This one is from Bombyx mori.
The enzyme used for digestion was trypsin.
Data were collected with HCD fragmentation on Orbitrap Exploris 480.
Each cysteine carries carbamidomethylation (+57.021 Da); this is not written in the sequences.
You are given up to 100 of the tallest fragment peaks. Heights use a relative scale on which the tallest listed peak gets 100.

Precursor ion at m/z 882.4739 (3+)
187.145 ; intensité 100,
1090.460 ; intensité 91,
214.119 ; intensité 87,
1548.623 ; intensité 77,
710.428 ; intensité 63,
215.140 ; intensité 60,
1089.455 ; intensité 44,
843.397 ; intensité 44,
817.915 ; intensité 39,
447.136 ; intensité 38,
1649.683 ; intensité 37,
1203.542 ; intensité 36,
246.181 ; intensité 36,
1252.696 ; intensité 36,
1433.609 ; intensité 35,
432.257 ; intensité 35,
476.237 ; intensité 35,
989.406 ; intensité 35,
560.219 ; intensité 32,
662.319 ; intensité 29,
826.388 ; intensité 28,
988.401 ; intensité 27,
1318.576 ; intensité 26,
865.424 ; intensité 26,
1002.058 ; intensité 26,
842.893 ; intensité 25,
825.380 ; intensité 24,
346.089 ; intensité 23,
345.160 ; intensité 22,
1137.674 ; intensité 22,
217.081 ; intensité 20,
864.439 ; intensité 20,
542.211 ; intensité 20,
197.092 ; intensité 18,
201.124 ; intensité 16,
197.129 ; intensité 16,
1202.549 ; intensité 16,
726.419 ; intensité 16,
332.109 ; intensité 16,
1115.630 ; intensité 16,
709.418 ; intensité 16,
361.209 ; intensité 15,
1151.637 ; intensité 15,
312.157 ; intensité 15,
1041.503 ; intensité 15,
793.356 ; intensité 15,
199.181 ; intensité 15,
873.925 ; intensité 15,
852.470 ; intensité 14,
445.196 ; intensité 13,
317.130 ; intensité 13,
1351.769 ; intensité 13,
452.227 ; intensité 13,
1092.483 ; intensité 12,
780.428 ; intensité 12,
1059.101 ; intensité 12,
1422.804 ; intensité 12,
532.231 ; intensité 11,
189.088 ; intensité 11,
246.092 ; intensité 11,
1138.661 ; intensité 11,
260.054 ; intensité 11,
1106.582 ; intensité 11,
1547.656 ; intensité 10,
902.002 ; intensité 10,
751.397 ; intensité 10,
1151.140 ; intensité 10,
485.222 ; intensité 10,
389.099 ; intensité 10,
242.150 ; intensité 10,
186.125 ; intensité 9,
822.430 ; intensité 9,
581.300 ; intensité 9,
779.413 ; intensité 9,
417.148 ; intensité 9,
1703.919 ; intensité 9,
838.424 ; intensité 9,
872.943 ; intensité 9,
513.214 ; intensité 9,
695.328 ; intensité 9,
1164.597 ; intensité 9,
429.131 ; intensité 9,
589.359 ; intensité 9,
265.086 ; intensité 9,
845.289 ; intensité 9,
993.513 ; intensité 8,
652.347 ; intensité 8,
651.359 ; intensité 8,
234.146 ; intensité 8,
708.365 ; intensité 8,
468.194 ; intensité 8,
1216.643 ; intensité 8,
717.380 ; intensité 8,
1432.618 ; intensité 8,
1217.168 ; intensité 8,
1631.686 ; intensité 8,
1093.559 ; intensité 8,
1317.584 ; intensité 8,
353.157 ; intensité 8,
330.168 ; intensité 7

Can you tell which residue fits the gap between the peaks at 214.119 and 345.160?
For a gap of 131.041, the match is methionine (M), with residue mass 131.040.

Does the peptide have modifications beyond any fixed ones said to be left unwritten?
Yes (deamidation on N15).

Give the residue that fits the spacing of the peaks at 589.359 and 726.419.
They sit 137.060 apart, and that matches histidine (H) (residue mass 137.059).

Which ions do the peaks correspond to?
187.15 (y3++ +ILK), 589.36 (y5 +SE), 726.42 (y6 +H), 1137.67 (y11), 1252.70 (y12 +N[+0.9840]), 1351.77 (y13 +V), 1422.80 (y14 +A), 780.43 (y15++ +H), 1703.92 (y17 +GS), 852.47 (y17++), 902.00 (y18++ +V), 1002.06 (y20++ +SI), 1115.63 (y22++ +NL), 1151.14 (y23++ +A), 1216.64 (y24++ +M), 214.12 (b2 +VN), 345.16 (b3 +M), 197.09 (b2-NH3), 513.21 (b5-NH3), 186.13 (a2), 242.15 (int VAA), 312.16 (int SEI-H2O), 317.13 (int NMA), 330.17 (int SEI), 353.16 (int GSHA), 1151.64 (y23++ isotope)

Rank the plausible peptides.
VNMANLSIVGSHAVN[+0.9840]GVAAIHSEILK
Confidence: highly likely

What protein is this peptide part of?
Alpha-1,4 glucan phosphorylase (100144545, B2CMB5), residues 439 to 464.

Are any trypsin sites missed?
No.

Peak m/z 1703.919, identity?
At m/z 1703.919 the ion is y17, which denotes the last 17 residues (GSHAVNGVAAIHSEILK), charge 1+.